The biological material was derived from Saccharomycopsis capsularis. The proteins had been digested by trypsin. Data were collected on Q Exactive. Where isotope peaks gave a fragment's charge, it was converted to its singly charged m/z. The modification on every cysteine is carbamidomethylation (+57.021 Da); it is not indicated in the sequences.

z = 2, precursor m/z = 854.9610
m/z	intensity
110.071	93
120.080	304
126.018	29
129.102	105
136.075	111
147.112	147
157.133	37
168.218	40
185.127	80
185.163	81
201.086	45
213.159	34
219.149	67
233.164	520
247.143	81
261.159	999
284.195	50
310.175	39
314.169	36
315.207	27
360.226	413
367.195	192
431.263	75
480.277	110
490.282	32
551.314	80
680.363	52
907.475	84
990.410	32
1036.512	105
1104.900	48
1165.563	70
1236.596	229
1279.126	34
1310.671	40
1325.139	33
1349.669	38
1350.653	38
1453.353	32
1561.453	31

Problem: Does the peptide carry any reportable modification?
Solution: No.

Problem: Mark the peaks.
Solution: {"147.112": "y1", "310.175": "y2", "367.195": "y3", "480.277": "y4", "551.314": "y5", "680.363": "y6", "907.475": "y8", "1036.512": "y9", "1165.563": "y10", "1236.596": "y11", "1349.669": "y12", "261.159": "b2", "360.226": "b3", "129.102": "y1-H2O", "233.164": "a2", "157.133": "internal LA-CO", "185.127": "internal LA", "185.163": "internal VL-CO", "201.086": "internal AE", "213.159": "internal VL", "219.149": "internal FV-CO", "247.143": "internal FV", "284.195": "internal VLA", "314.169": "internal LAE", "431.263": "internal FVLA", "120.080": "F immonium", "136.075": "Y immonium"}

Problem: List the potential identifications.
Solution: IFVLAEENLEALGYK
Estimated probability: 0.99

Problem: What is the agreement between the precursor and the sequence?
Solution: Theory gives m/z 854.9614; the error is then -0.5 ppm.

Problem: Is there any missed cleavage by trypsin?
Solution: None.

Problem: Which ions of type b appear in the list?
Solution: b2 and b3.